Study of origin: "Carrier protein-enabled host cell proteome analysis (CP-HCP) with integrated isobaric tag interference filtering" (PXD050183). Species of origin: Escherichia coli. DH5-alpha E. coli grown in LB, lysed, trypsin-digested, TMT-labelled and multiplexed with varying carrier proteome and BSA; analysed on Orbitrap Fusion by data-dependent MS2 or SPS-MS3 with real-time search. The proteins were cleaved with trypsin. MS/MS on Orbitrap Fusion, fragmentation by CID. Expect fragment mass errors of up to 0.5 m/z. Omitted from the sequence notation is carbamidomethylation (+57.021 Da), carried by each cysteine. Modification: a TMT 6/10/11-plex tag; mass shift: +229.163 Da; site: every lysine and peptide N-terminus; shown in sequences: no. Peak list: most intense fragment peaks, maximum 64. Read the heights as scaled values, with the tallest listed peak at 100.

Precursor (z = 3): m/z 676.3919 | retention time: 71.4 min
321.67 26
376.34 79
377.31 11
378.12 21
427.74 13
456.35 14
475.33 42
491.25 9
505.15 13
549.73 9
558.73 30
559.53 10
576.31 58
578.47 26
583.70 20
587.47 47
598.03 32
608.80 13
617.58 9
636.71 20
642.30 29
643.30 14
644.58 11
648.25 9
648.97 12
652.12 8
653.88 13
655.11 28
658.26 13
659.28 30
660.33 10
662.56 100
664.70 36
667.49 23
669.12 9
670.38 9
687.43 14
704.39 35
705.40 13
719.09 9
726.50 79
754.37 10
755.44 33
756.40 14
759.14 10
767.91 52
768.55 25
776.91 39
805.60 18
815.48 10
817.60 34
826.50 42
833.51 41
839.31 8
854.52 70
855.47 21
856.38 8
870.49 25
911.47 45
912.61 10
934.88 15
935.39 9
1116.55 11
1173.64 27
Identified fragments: 321.67 [b4++]; 376.34 [y1]; 377.31 [y1 M+1]; 378.12 [b5++]; 427.74 [b6++]; 456.35 [b7++]; 475.33 [y2]; 505.15 [b3 or b8++]; 558.73 [y7++]; 576.31 [y3]; 587.47 [y8++]; 598.03 [b9++]; 636.71 [y9++]; 642.30 [b4]; 643.30 [b4 M+1]; 662.56 [b10++]; 670.38 [precursor-H2O+++]; 687.43 [y4-NH3]; 704.39 [y4]; 705.40 [y4 M+1]; 726.50 [b11++]; 755.44 [b5]; 756.40 [b5 M+1]; 767.91 [b12-H2O++]; 776.91 [b12++]; 815.48 [y5-H2O]; 817.60 [b13-H2O++]; 826.50 [b13++]; 833.51 [y5]; 854.52 [b6]; 855.47 [b6 M+1]; 911.47 [b7]; 912.61 [b7 M+1]; 1116.55 [y7]; 1173.64 [y8]
Plausible peptides: {"AGFHLVGPWEQTVK": "99%"}
Modified residues: only the fixed ones
Error: +6.6 ppm
Explained intensity: 73%
Backbone bonds with an ion: 9 of 13
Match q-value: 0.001
Organism: Escherichia coli
Observed mass: 2026.154 Da